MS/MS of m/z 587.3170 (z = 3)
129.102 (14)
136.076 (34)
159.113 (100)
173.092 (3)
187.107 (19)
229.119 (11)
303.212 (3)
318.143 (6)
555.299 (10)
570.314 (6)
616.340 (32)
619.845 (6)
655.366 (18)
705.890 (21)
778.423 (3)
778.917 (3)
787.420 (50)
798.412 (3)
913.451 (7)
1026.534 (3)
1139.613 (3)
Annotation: a2 = 159.11, y13^2+ = 787.42, imm Y = 136.08, y12^2+ = 705.89, b2 = 187.11, y11^2+ = 655.37, y1-H2O = 129.10, internal ID = 229.12, y4 = 555.30, y7 = 913.45, y10^2+ = 619.85, y9^2+ = 570.31, y8 = 1026.53, y13-NH3^2+ = 778.92, internal TA = 173.09, y6 = 798.41, y13-H2O^2+ = 778.42, y2 = 303.21, y9 = 1139.61
ID: SVYTAVLIDKDHDRK
ID confidence: confident
Mods: none
Precursor mass error: +1.5 ppm
Explained intensity: 89%
Backbone bonds with an ion: 10 of 14
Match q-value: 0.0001
Organism: Pseudomonas putida
Precursor neutral mass: 1758.929 Da
Order not shown by the fragments: S1-V2, K10-D11, H12-D13, R14-K15

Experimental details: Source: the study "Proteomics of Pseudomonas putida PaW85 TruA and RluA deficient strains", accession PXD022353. The biological source of the sample is Pseudomonas putida KT2440. Experimental condition: strain: PaW85 (KT2440 isogenic); material: whole cells; genotype: truA deletion; medium: M9 glucose + casamino acids; time: mid-log phase. Enzymatic digestion was performed using trypsin. Acquisition instrument: LTQ Orbitrap XL.